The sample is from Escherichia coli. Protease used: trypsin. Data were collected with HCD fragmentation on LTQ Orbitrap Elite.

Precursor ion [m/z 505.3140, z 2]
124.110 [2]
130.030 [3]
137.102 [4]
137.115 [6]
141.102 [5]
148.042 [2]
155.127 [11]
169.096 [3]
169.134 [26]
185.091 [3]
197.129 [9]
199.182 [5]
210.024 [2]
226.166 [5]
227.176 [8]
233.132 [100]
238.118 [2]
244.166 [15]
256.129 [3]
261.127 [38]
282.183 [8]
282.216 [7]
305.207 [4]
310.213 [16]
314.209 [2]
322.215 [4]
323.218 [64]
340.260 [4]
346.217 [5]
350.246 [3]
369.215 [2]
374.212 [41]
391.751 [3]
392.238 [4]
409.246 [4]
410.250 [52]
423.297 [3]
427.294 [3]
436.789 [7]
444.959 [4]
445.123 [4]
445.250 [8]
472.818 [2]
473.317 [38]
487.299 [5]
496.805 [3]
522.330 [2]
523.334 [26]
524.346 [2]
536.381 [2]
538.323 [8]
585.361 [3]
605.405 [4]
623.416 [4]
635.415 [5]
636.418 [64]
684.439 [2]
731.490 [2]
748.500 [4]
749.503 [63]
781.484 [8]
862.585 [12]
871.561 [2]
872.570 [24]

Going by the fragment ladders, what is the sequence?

A precursor at m/z 505.3140 with charge 2+ means a neutral mass of 1008.613 Da.

From a start of water plus a proton (19.018), the y ions read from the C-terminal end:
y1 155.127: +136.109 = K(+8.01)
y2 226.166: +71.039 = A
y3 323.218: +97.052 = P
y4 410.250: +87.032 = S
y5 523.334: +113.084 = L/I
y6 636.418: +113.084 = L/I
y7 749.503: +113.085 = L/I
y8 862.585: +113.082 = L/I
Difference between MH+ and the last y ion: 147.04 = M(+15.99)

Here is the b series, read from the N-terminus and starting from a proton (1.007):
b2 261.127: +260.120 = a mass that would fit L/I + M(+15.99), or P + Y
b3 374.212: +113.085 = L/I
b4 487.299: +113.087 = L/I

Answer: the peptide is M[Oxidation]LILISPAK[Label:13C(6)15N(2)], with calculated mass 1008.613 Da. The mass differences alone cannot distinguish L from I.

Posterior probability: 99%
Fragment annotation: 233.13 [a2] | 323.22 [y3] | 636.42 [y6] | 749.50 [y7] | 410.25 [y4] | 374.21 [b3] | 261.13 [b2] | 473.32 [parent-CH4SO++] | 523.33 [y5] | 310.21 [b3-CH4SO] | 862.59 [y8] | 155.13 [y1] | 197.13 [b2-CH4SO] | 227.18 [internal LI] | 137.12 [y1-H2O] | 226.17 [y2] | 199.18 [internal LI-CO] | 141.10 [internal PA-CO] | 487.30 [b4] | 346.22 [a3] | 623.42 [b6-CH4SO] | 340.26 [internal LIL] | 305.21 [y3-H2O] | 392.24 [y4-H2O] | 256.13 [internal SPA] | 169.10 [internal PA] | 496.81 [parent-NH3++] | 423.30 [b4-CH4SO] | 427.29 [internal ILIS] | 185.09 [internal SP] | 536.38 [b5-CH4SO] | 314.21 [internal LIS] | 731.49 [y7-H2O] | 524.35 [y5 isotope] | 369.22 [internal ISPA] | 238.12 [internal SPA-H2O]